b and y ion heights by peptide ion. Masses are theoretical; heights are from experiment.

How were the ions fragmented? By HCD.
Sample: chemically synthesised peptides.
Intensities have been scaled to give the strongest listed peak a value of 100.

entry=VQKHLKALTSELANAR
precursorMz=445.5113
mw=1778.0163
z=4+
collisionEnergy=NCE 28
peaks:
175.119 | 7 "y1";
216.122 | 4 "y4^2+";
228.134 | 7 "b2";
246.156 | 7 "y2";
272.664 | 8 "y5^2+";
360.199 | 47 "y3";
369.561 | 1 "b10^3+";
412.575 | 5 "b11^3+";
431.236 | 100 "y4";
450.270 | 1 "b12^3+";
459.798 | 3 "b8^2+";
475.272 | 2 "y13^3+";
493.288 | 1 "b4";
510.322 | 8 "b9^2+";
544.320 | 32 "y5";
553.838 | 17 "b10^2+";
587.333 | 2 "y11^2+";
606.372 | 4 "b5";
618.359 | 71 "b11^2+";
673.363 | 3 "y6";
674.901 | 12 "b12^2+";
710.420 | 1 "b13^2+";
734.467 | 1 "b6";
918.588 | 2 "b8"

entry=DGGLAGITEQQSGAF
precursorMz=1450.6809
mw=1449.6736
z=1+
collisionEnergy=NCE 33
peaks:
166.086 | 6 "y1";
230.077 | 22 "b3";
237.123 | 5 "y2";
343.161 | 28 "b4";
381.177 | 8 "y4";
414.198 | 30 "b5";
471.220 | 100 "b6";
509.235 | 24 "y5";
584.304 | 49 "b7";
637.294 | 19 "y6";
685.352 | 21 "b8";
766.337 | 4 "y7";
814.394 | 16 "b9";
867.384 | 8 "y8";
942.453 | 13 "b10";
1037.490 | 4 "y10";
1070.511 | 8 "b11"

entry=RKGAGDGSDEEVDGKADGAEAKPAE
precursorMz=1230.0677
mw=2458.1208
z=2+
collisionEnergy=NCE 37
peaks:
219.098 | 11 "y2";
285.203 | 11 "b2";
316.150 | 62 "y3";
342.225 | 4 "b3";
413.262 | 6 "b4";
444.245 | 27 "y4";
470.283 | 4 "b5";
515.282 | 8 "y5";
585.310 | 100 "b6";
658.789 | 6 "b13^2+";
729.364 | 6 "b8";
751.348 | 11 "b15^2+";
772.384 | 12 "y8";
786.866 | 9 "b16^2+";
844.391 | 85 "b9";
872.890 | 7 "b18^2+";
908.409 | 17 "b19^2+";
958.448 | 5 "y10";
972.930 | 18 "b20^2+";
973.433 | 23 "b10";
1008.449 | 12 "b21^2+";
1072.496 | 34 "b22^2+";
1102.476 | 39 "b11";
1143.564 | 7 "y12";
1156.541 | 7 "b24^2+";
1201.544 | 22 "b12";
1316.571 | 75 "b13";
1373.593 | 13 "b14";
1501.688 | 9 "b15";
1687.752 | 12 "b17"

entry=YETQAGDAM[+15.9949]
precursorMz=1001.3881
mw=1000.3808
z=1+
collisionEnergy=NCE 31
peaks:
166.053 | 54 "y1";
237.090 | 59 "y2";
293.113 | 89 "b2";
352.117 | 14 "y3";
394.161 | 28 "b3";
409.139 | 29 "y4";
480.176 | 100 "y5";
522.219 | 20 "b4";
593.257 | 43 "b5";
608.234 | 12 "y6";
709.282 | 18 "y7";
765.305 | 14 "b7"

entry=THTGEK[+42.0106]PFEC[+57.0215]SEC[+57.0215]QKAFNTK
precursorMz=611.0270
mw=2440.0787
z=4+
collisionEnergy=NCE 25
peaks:
239.114 | 4 "b2";
340.162 | 5 "b3";
348.669 | 32 "b6^2+";
354.706 | 1 "y6^2+";
397.196 | 12 "b7^2+";
458.204 | 4 "y11^3+";
470.730 | 7 "b8^2+";
501.219 | 3 "y12^3+";
509.272 | 1 "y4";
526.226 | 8 "b5";
535.251 | 7 "b9^2+";
563.271 | 1 "y9^2+";
580.309 | 2 "y5";
582.592 | 74 "y14^3+";
606.788 | 14 "y10^2+";
639.294 | 6 "y15^3+";
686.803 | 53 "y11^2+";
696.331 | 54 "b6";
751.324 | 60 "y12^2+";
824.858 | 23 "y13^2+";
873.385 | 100 "y14^2+";
940.452 | 5 "b8"

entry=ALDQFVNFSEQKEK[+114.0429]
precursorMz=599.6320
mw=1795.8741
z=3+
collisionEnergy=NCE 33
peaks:
185.128 | 49 "b2";
300.155 | 16 "b3";
323.680 | 2 "y4^2+";
428.214 | 10 "b4";
431.717 | 4 "y6^2+";
505.251 | 6 "y7^2+";
518.293 | 47 "y3";
562.273 | 7 "y8^2+";
575.282 | 19 "b5";
611.807 | 2 "y9^2+";
646.352 | 38 "y4";
674.351 | 9 "b6";
685.341 | 2 "y10^2+";
775.394 | 49 "y5";
788.394 | 11 "b7";
806.884 | 4 "y12^2+";
862.427 | 100 "y6";
863.426 | 35 "y13^2+";
935.462 | 4 "b8";
1009.495 | 53 "y7";
1123.538 | 74 "y8";
1222.606 | 29 "y9";
1369.675 | 11 "y10"

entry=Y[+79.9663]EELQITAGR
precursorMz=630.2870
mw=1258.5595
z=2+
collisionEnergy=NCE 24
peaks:
175.119 | 6 "y1";
232.140 | 24 "y2";
303.178 | 30 "y3";
373.080 | 77 "b2";
404.225 | 100 "y4";
444.251 | 2 "y8^2+";
502.122 | 42 "b3";
508.772 | 2 "y9^2+";
517.309 | 75 "y5";
615.206 | 26 "b4";
645.368 | 81 "y6";
743.265 | 26 "b5";
758.452 | 48 "y7";
856.349 | 22 "b6";
887.495 | 53 "y8";
957.396 | 9 "b7";
1028.434 | 2 "b8"

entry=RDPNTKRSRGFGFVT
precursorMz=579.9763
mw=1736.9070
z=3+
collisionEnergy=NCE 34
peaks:
120.066 | 21 "y1";
219.134 | 9 "y2";
272.135 | 84 "b2";
434.741 | 3 "b7^2+";
478.257 | 3 "b8^2+";
483.231 | 3 "b4";
513.778 | 2 "y9^2+";
577.825 | 6 "y10^2+";
584.279 | 1 "b5";
584.818 | 1 "b10^2+";
627.314 | 2 "y6";
628.349 | 3 "y11^2+";
685.370 | 2 "y12^2+";
686.863 | 2 "b12^2+";
712.374 | 7 "b6";
733.897 | 100 "y13^2+";
760.397 | 8 "b13^2+";
783.415 | 2 "y7";
791.410 | 5 "y14^2+";
870.447 | 5 "y8"

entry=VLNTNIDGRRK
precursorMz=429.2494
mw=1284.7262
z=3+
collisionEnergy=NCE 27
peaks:
147.113 | 2 "y1";
213.160 | 9 "b2";
258.672 | 6 "y4^2+";
316.185 | 4 "y5^2+";
429.749 | 6 "y7^2+";
480.273 | 12 "y8^2+";
516.336 | 4 "y4";
537.294 | 100 "y9^2+";
593.836 | 42 "y10^2+";
631.363 | 2 "y5"

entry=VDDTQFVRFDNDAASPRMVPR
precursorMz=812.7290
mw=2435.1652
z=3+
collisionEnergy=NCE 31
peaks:
175.119 | 9 "y1";
272.172 | 4 "y2";
492.774 | 100 "y9^2+";
607.309 | 26 "y11^2+";
1223.569 | 9 "b10";
1452.639 | 13 "b12"

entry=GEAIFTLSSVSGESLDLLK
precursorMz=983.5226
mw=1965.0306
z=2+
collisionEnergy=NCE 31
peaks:
147.113 | 8 "y1";
187.071 | 30 "b2";
258.108 | 100 "b3";
260.197 | 10 "y2";
371.193 | 29 "b4";
373.281 | 13 "y3";
488.308 | 16 "y4";
518.261 | 8 "b5";
601.392 | 6 "y5";
619.309 | 14 "b6";
688.424 | 18 "y6";
732.393 | 8 "b7";
817.467 | 5 "y7";
819.425 | 3 "b8";
874.488 | 26 "y8";
961.520 | 56 "y9";
1060.589 | 21 "y10";
1147.620 | 29 "y11";
1234.652 | 59 "y12";
1347.737 | 21 "y13";
1448.784 | 21 "y14";
1595.853 | 13 "y15"

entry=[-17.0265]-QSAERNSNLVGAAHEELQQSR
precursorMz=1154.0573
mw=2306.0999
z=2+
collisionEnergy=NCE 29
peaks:
175.119 | 40 "y1";
262.151 | 11 "y2";
390.210 | 10 "y3";
518.268 | 12 "y4";
555.252 | 20 "b5";
631.352 | 53 "y5";
669.295 | 17 "b6";
760.395 | 49 "y6";
838.885 | 16 "b16^2+";
870.370 | 10 "b8";
889.437 | 13 "y7";
895.427 | 9 "b17^2+";
954.985 | 100 "y17^2+";
959.456 | 9 "b18^2+";
983.454 | 9 "b9";
1023.485 | 12 "b19^2+";
1055.025 | 16 "y19^2+";
1067.001 | 16 "b20^2+";
1082.522 | 26 "b10";
1097.533 | 21 "y9";
1139.544 | 30 "b11";
1210.581 | 12 "b12";
1225.592 | 36 "y11";
1281.618 | 16 "b13";
1324.660 | 15 "y12";
1418.677 | 10 "b14";
1547.720 | 24 "b15";
1551.787 | 12 "y14";
1638.819 | 7 "y15";
1676.762 | 19 "b16";
1752.862 | 10 "y16";
1789.846 | 8 "b17"